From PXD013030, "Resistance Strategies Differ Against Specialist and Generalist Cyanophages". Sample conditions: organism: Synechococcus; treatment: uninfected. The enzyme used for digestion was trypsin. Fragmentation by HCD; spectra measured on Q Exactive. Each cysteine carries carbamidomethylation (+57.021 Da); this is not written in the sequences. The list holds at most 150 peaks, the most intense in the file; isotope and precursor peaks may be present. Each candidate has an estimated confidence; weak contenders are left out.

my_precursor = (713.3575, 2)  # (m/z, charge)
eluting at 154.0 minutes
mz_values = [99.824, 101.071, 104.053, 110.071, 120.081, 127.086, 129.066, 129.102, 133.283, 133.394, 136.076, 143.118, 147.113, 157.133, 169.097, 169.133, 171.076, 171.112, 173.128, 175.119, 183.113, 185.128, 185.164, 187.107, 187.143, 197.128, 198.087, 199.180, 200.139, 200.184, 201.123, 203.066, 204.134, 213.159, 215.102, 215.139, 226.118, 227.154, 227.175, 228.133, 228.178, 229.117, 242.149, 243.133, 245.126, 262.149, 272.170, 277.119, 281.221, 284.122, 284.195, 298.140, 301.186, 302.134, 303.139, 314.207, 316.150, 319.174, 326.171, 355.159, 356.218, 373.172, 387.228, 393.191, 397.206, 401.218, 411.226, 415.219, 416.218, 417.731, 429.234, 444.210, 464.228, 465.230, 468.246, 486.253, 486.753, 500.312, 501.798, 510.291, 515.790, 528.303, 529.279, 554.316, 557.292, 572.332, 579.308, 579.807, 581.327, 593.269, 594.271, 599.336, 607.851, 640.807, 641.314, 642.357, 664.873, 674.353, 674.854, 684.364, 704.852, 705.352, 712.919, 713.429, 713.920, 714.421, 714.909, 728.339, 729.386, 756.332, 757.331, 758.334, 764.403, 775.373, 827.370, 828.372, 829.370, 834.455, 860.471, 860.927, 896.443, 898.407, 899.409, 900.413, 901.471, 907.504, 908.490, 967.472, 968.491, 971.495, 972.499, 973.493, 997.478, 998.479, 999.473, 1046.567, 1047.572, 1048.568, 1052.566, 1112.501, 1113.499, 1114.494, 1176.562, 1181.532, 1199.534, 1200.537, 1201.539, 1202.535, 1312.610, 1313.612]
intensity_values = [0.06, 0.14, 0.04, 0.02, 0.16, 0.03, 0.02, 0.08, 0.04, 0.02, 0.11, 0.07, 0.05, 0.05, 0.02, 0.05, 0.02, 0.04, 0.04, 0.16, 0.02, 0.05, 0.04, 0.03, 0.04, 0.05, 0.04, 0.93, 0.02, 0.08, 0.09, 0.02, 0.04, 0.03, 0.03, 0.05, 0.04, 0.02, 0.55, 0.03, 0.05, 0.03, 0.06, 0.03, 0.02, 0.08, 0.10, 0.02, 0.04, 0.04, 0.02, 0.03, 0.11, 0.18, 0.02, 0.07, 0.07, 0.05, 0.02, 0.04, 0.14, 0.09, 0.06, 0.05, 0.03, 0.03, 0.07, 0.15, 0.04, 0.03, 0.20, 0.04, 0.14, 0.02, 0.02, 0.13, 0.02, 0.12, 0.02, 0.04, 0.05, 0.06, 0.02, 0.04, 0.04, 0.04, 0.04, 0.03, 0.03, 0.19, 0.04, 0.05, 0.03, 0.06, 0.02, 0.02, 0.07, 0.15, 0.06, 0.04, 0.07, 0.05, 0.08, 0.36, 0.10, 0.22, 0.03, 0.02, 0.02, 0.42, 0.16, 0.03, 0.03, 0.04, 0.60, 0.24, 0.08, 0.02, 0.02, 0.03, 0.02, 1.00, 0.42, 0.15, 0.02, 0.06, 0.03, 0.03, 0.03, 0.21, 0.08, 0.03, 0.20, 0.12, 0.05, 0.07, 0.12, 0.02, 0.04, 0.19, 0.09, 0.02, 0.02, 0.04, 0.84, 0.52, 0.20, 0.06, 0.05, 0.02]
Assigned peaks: y1 +R (175.119), y2 +S (262.149), y3 +M (393.191), y4 +A (464.228), y5 +E (593.269), y6 +Y (756.332), y7 +A (827.370), y8 +A (898.407), y9 +V (997.478), y10 +D (1112.501), y11 +S (1199.534), y12 +L (1312.610), b2 +LL (227.175), b3 +S (314.207), b4 +D (429.234), b5 +V (528.303), b6 +A (599.336), y2-NH3 (245.126), y11-H2O (1181.532), b4-H2O (411.226), b5-H2O (510.291), b6-H2O (581.327), a2 (199.180), int(VA-CO) (143.118), int(VA) (171.112), int(LS-CO) (173.128), int(LS-H2O) (183.113), int(DV-CO) (187.107), int(LS) (201.123), int(SD) (203.066), int(DV) (215.102), int(VAA) (242.149), int(SDV-H2O) (284.122), int(LSD-H2O) (298.140), int(SDV) (302.134), int(LSD) (316.150), int(SDVA) (373.172), int(LSDV) (415.219), immonium M (104.053), immonium Y (136.076), a2 isotope (200.184), b2 isotope (228.178), int(SDV) isotope (303.139), int(LSDV) isotope (416.218), y4 isotope (465.230), y5 isotope (594.271), y6 isotope (757.331), y6 2nd isotope (758.334), y7 isotope (828.372), y7 2nd isotope (829.370), y8 isotope (899.409), y8 2nd isotope (900.413), y9 isotope (998.479), y10 isotope (1113.499), y10 2nd isotope (1114.494), y11 isotope (1200.537), y11 2nd isotope (1201.539), y11 3rd isotope (1202.535), y12 isotope (1313.612)
Peptide: LLSDVAAYEAMSR, near certain
PTMs: none; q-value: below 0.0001; Residues whose order the peaks leave open: none